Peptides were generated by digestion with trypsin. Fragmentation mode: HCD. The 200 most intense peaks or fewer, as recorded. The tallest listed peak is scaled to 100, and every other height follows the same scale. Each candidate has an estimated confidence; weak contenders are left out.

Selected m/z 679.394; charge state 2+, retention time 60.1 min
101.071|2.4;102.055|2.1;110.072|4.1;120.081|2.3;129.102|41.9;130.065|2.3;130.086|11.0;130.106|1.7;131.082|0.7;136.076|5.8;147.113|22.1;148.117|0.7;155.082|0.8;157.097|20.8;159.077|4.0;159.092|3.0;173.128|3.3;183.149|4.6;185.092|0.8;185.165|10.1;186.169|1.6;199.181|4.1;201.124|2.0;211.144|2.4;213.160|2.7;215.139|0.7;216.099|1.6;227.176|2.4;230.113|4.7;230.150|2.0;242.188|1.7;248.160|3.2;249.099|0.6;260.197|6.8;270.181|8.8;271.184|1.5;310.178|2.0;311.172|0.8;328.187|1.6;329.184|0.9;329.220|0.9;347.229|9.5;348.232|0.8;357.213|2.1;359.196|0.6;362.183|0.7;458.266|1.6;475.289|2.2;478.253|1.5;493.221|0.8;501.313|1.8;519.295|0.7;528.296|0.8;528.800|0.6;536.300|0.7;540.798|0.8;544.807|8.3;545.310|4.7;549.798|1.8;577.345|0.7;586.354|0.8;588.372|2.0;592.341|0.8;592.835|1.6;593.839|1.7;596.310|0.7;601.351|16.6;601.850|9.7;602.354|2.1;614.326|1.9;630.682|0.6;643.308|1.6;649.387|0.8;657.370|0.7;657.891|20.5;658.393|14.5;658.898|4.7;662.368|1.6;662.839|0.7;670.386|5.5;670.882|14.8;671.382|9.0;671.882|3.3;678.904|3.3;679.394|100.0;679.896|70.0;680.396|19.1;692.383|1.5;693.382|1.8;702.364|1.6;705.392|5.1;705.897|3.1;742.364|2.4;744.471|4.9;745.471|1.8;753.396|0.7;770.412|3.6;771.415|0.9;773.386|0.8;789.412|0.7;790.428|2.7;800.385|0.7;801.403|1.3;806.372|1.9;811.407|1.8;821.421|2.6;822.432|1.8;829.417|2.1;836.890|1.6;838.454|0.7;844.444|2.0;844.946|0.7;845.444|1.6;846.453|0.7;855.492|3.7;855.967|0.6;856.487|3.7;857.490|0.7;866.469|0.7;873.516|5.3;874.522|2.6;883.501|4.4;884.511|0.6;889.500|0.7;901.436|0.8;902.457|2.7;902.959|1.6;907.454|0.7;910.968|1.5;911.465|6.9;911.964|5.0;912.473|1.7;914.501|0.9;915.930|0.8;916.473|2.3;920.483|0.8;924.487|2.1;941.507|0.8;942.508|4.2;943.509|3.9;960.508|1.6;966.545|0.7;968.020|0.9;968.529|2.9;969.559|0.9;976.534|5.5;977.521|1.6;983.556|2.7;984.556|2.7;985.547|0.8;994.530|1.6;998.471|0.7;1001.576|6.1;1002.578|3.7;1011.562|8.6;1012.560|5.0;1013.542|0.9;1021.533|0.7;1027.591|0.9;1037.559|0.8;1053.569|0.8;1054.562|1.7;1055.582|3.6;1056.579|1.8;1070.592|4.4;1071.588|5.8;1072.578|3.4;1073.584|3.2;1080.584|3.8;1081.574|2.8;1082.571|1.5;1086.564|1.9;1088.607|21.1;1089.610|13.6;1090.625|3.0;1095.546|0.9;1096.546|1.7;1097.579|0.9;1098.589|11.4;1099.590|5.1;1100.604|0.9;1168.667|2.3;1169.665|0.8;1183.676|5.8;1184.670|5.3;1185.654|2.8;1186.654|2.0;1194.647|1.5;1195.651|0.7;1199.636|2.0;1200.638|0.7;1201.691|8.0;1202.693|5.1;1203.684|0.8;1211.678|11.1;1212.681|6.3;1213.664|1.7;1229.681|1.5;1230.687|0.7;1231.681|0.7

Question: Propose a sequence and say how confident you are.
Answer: [+43.0058]-ILSQERIQSLK
Chance of being right: 99%
Close rivals: none found

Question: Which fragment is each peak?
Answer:
  101.071 Imm-Q
  102.055 Imm-E
  129.102 a_1+
  130.086 y_1-NH3+
  130.106 a_1+ isotope
  147.113 y_1+
  148.117 y_1+ isotope
  157.097 b_1+
  173.128 internal LS-CO
  201.124 internal LS
  216.099 internal SQ
  242.188 a_2+
  260.197 y_2+
  270.181 b_2+
  271.184 b_2+ isotope
  311.172 internal LSQ-H2O
  329.184 internal LSQ
  329.220 a_3+
  347.229 y_3+
  348.232 y_3+ isotope
  357.213 b_3+
  458.266 y_4-NH3+
  475.289 y_4+
  540.798 b_9-H2O++
  544.807 y_9++
  545.310 y_9++ isotope
  549.798 b_9++
  588.372 y_5+
  592.341 y_10-H2O++
  592.835 y_10-NH3++
  596.310 b_5-H2O+
  601.351 y_10++
  601.850 y_10++ isotope
  602.354 y_10++ 2nd isotope
  670.386 precursor-H2O++
  670.882 precursor-NH3++
  671.382 precursor-NH3++ isotope
  671.882 precursor-NH3++ 2nd isotope
  679.394 precursor++
  679.896 precursor++ isotope
  680.396 precursor++ 2nd isotope
  744.471 y_6+
  745.471 y_6+ isotope
  753.396 b_6-NH3+
  770.412 b_6+
  771.415 b_6+ isotope
  856.487 y_7-NH3+
  857.490 y_7-NH3+ isotope
  866.469 b_7-NH3+
  873.516 y_7+
  874.522 y_7+ isotope
  883.501 b_7+
  884.511 b_7+ isotope
  983.556 y_8-H2O+
  984.556 y_8-H2O+ isotope
  994.530 b_8-NH3+
  1001.576 y_8+
  1002.578 y_8+ isotope
  1011.562 b_8+
  1012.560 b_8+ isotope
  1070.592 y_9-H2O+
  1071.588 y_9-NH3+
  1080.584 b_9-H2O+
  1081.574 b_9-NH3+
  1082.571 b_9-NH3+ isotope
  1088.607 y_9+
  1089.610 y_9+ isotope
  1098.589 b_9+
  1099.590 b_9+ isotope
  1183.676 y_10-H2O+
  1184.670 y_10-H2O+ isotope
  1194.647 b_10-NH3+
  1195.651 b_10-NH3+ isotope
  1201.691 y_10+
  1202.693 y_10+ isotope
  1211.678 b_10+
  1212.681 b_10+ isotope
Looks chimeric with: VIDLTRNEATVETLTETK, charge 3, m/z 678.37; its peaks: b_2+ 213.160, y_2+ 248.160, b_3+ 328.187, y_4+ 478.253, y_6+ 692.383, y_7+ 821.421, b_8+ 941.507